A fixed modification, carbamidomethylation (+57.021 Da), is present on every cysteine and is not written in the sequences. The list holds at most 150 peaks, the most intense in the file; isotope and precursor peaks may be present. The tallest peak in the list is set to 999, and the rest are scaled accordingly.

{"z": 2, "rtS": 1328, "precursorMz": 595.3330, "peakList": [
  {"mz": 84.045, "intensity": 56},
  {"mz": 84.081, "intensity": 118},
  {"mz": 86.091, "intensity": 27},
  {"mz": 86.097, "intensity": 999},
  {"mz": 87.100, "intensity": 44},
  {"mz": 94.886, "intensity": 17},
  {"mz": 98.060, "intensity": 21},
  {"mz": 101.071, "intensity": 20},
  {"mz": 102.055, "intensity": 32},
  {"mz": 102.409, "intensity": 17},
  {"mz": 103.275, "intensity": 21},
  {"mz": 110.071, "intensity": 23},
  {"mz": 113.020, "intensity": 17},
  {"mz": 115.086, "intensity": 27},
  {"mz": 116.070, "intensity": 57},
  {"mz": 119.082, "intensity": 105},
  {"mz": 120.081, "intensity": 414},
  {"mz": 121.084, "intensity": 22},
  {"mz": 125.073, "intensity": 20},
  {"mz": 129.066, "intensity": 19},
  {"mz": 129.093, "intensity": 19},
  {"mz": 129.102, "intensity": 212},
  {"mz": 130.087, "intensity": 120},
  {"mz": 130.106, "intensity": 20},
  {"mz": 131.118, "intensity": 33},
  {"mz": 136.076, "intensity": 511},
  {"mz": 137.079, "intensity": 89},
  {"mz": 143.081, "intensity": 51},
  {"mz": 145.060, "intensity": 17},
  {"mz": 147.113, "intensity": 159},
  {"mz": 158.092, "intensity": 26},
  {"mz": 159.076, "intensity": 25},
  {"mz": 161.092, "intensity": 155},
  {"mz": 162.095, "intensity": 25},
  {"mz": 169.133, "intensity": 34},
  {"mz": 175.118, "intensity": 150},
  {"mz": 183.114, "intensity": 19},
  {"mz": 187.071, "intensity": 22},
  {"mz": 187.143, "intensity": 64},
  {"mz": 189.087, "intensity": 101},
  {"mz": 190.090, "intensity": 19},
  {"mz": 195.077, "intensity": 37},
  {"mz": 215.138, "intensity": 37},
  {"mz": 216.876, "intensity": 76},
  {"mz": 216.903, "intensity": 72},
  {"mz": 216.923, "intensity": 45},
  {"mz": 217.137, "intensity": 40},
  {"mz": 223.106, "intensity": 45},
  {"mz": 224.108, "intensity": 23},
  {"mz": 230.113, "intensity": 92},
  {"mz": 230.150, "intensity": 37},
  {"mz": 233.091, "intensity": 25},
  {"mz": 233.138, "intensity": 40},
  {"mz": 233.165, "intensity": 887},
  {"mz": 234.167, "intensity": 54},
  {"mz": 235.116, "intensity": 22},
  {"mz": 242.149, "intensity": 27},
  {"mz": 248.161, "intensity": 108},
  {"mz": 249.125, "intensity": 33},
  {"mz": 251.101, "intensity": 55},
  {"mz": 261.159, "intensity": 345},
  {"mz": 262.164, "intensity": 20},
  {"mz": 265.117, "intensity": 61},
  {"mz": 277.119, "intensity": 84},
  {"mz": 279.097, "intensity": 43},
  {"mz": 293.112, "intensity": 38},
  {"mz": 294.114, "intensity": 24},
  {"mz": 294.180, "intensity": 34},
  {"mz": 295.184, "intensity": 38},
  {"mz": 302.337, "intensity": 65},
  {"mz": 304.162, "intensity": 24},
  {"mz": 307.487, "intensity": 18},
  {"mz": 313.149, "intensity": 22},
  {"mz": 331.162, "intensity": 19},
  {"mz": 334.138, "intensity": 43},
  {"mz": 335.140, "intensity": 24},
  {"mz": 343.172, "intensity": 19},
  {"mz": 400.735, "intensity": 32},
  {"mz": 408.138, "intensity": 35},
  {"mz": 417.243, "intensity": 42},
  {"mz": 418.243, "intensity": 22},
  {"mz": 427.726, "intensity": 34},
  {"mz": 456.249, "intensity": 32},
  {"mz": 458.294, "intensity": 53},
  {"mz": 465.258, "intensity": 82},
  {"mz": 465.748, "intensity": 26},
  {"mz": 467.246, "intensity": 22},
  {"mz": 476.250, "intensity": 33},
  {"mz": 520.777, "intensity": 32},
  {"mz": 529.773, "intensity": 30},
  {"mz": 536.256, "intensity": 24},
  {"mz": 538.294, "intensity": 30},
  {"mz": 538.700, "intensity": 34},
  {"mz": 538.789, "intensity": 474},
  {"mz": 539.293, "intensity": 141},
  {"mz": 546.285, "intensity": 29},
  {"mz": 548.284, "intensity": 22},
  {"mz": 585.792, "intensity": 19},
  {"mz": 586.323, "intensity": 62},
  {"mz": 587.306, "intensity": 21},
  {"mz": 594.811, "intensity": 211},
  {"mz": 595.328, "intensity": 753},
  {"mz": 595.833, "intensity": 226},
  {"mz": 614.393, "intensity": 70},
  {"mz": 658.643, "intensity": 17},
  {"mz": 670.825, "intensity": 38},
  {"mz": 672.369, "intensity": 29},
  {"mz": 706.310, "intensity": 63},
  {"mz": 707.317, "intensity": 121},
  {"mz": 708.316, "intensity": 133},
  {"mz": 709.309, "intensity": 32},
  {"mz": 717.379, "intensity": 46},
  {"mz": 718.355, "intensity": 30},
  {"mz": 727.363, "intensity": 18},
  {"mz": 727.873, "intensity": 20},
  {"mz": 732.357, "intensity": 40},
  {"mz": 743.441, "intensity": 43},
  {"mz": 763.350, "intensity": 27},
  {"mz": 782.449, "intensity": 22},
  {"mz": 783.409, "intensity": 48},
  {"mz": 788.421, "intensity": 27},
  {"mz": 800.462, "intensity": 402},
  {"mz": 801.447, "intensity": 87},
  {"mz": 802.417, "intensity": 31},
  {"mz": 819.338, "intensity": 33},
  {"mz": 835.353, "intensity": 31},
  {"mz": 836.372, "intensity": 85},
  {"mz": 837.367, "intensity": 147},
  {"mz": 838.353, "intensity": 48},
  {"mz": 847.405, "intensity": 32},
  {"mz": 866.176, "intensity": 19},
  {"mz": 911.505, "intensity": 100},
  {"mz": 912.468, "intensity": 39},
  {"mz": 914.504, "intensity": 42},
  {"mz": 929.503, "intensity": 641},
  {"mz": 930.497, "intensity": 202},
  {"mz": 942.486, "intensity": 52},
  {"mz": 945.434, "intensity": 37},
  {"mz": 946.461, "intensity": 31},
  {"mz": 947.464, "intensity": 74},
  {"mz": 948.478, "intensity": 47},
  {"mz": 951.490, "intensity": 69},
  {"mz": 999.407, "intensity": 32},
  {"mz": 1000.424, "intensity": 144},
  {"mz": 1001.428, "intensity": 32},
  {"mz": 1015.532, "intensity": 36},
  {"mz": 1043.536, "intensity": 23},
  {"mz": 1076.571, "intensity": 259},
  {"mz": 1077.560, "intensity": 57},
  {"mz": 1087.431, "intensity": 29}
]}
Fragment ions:
ion	m/z
imm(E-H2O)	84.045
imm(K-NH3)	84.081
imm(L/I)	86.097
imm(L/I) isotope	87.100
imm(E)	102.055
imm(F)	120.081
imm(F) isotope	121.084
y1-H2O	129.102
y1-NH3	130.087
y1-H2O isotope	130.106
y1	147.113
int. EG-CO	159.076
int. EG	187.071
int. LT-CO	187.143
int. LT	215.138
y2-H2O	230.150
a2	233.165
a2 isotope	234.167
y2	248.161
int. FE-CO	249.125
b2	261.159
b2 isotope	262.164
int. FE	277.119
int. FEG	334.138
int. GER	343.172
y7++	400.735
y8-H2O++	456.249
y4	458.294
y8++	465.258
y9++	538.789
y9++ isotope	539.293
parent-H2O++	586.323
parent++	595.328
parent++ isotope	595.833
y5	614.393
b6	732.357
y6	743.441
y7-H2O	782.449
y7	800.462
y8-H2O	911.505
y8-NH3	912.468
y8	929.503
b9	1043.536
y9	1076.571
Top hit: IFEGERPLTK, 0.99
Mods: none
Monoisotopic mass: 1188.6503 Da
Precursor error: +1.0 ppm
Bonds covered: 8 of 9
Taxon: Giardia duodenalis

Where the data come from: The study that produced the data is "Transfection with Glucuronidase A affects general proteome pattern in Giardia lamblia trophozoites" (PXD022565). The sample analysed here came from Giardia duodenalis assemblage B. The sample: strain: WBC6; material: trophozoites; genotype: wild type (untransfected); medium: modified TYI-S-33. Proteins were digested with trypsin. Mass spectrometer: Q Exactive HF. Fragmentation method: HCD.